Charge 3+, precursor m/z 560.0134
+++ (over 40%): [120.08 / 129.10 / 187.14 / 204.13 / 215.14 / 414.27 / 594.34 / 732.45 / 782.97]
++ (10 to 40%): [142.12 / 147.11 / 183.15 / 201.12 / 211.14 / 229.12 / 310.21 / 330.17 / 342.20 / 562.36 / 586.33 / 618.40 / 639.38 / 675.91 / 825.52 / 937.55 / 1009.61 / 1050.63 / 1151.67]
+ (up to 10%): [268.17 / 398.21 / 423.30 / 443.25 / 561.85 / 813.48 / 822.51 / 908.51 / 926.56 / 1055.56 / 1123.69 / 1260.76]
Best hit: ITLDLLTRIPQPLGK (very high, 99%)
PTMs: none
Precursor mass error: -0.3 ppm
Explained intensity: 72%
Cleavages seen: 11 of 14
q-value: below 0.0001
Source protein: AF4/FMR2 family member 1 (Aff1, O88573)
Protein positions: 770-784
Neutral mass: 1677.018 Da
Stretches of unproven order: T7-R8, P10-Q11, P12-L13
Peak annotations: [(147.11, "y1 +K"), (204.13, "y2 +G"), (414.27, "y4 +PL"), (639.38, "y6 +PQ"), (1009.61, "y9 +TRI"), (561.85, "y10(2+) +L"), (618.40, "y11(2+) +L"), (675.91, "y12(2+) +D"), (732.45, "y13(2+) +L"), (782.97, "y14(2+) +T"), (215.14, "b2 +IT"), (443.25, "b4 +LD"), (926.56, "b8"), (129.10, "y1-H2O"), (310.21, "b3-H2O"), (187.14, "a2"), (183.15, "IP-CO internal"), (201.12, "LD-CO internal"), (211.14, "IP internal"), (229.12, "LD internal"), (268.17, "PLG internal"), (330.17, "TLD internal"), (342.20, "LDL internal"), (562.36, "y10(2+) 13C")]

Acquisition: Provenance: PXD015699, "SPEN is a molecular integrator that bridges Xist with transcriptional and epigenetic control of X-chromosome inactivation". The sample analysed here came from Mus musculus. The study asks how the Xist-binding protein SPEN mediates gene silencing during X-chromosome loss of activity in mouse embryos and embryonic stem cells. Proteomics after GFP-trap pull-down from nuclear extracts was used to identify protein partners of SPEN's SPOC domain. Recorded for this sample: material: nuclear extract; extract: GFP-trap immunoprecipitate. The proteins were cleaved with trypsin. These are HCD spectra acquired on Q Exactive HF-X.